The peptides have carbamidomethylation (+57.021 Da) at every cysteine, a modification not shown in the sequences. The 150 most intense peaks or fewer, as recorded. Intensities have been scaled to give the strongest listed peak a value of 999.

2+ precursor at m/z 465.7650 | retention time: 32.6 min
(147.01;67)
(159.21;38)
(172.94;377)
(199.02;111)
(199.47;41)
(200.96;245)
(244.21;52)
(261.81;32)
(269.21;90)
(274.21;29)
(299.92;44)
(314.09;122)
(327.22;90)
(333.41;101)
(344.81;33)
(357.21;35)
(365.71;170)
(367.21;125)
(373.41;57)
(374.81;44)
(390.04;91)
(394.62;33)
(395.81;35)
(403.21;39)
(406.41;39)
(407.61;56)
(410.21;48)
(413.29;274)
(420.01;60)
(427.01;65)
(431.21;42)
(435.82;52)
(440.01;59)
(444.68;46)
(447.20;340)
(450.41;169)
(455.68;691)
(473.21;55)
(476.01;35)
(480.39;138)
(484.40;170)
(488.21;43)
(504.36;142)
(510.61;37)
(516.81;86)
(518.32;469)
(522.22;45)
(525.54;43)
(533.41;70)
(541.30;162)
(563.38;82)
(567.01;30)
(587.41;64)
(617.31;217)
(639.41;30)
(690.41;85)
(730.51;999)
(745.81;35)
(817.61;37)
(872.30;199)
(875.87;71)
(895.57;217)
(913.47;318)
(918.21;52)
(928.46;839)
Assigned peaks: y1 +K = 147.01; y3 +AD = 333.41; y4 +G = 390.04; y5 +G = 447.20; y6 +A = 518.32; y7 +V = 617.31; y8 +I = 730.51; y8 2+ = 365.71; b2 +TV = 200.96; b3 +I = 314.09; b4 +V = 413.29; b5 +A = 484.40; b6 +G = 541.30; y2-H2O = 244.21; a2 = 172.94
Proposed peptide: TVIVAGGADK
Estimated confidence: 99%
Modified residues: none; Elemental formula: C40H71N11O14; Monoisotopic mass: 929.5182 Da; Explained intensity: 44%; Backbone bonds with an ion: 7 of 9; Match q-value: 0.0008; Protein: DUF4198 (dnm_086620, A0A975GT04); Position in protein: 142-151; Precursor neutral mass: 929.515 Da

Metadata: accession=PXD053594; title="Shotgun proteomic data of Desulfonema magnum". The sample is from Desulfonema magnum str. Montpellier. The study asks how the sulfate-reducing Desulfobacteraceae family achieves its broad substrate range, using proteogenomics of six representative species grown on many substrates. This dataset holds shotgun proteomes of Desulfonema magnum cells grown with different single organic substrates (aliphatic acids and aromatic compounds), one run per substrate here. Cell pellets lysed in urea/thiourea buffer, reduced, alkylated, in-solution trypsin digest (1 µg); nanoLC trap-column with 25 cm C18 column, 240 min gradient; captive spray ESI, amaZon speed ETD ion trap, positive mode, top-20 MS/MS. Sample conditions: material: cells; medium: butyrate; extract: whole-cell lysate, in-solution tryptic digest (shotgun). The digestion used trypsin. The peptides were measured on Bruker Daltonics amaZon series. Fragment m/z values are accurate only to about 0.5.